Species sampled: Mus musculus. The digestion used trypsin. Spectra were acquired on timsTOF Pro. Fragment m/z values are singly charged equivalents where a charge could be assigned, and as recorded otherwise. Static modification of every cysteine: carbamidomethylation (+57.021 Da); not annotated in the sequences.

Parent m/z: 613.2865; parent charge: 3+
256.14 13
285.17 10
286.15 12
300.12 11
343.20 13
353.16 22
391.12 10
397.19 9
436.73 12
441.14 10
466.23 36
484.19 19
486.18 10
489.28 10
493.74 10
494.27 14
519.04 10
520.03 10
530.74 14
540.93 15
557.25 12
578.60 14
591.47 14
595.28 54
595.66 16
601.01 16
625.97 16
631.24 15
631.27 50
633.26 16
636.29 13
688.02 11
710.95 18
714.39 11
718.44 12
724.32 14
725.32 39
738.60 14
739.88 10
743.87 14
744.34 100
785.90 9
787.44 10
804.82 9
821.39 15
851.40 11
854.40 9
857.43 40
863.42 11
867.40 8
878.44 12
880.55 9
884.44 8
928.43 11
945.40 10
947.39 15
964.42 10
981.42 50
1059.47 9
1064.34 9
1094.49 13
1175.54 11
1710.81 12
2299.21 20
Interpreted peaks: 466.23 (y3 +YQR), 595.28 (y4 +E), 724.32 (y5 +E), 981.42 (y7 +EQ), 1094.49 (y8 +L), 353.16 (b3 +NHT), 484.19 (b4 +M), 631.27 (b5 +F), 744.34 (b6 +I), 857.43 (b7 +L), 493.74 (b8^2 +E), 286.15 (y2-NH3)
Proposed peptide: NHTMFILEQEEYQR
Est. probability: 0.99
PTMs: none
Chemical formula: C80H120N22O26S
Monoisotopic mass: 1836.8465 Da
Matched intensity: 39%
Cleavages seen: 9 of 13
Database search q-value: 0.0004
Cleavage: one end was not made by the enzyme
Order not fixed by the main ion series: N1-T3, Y12-R14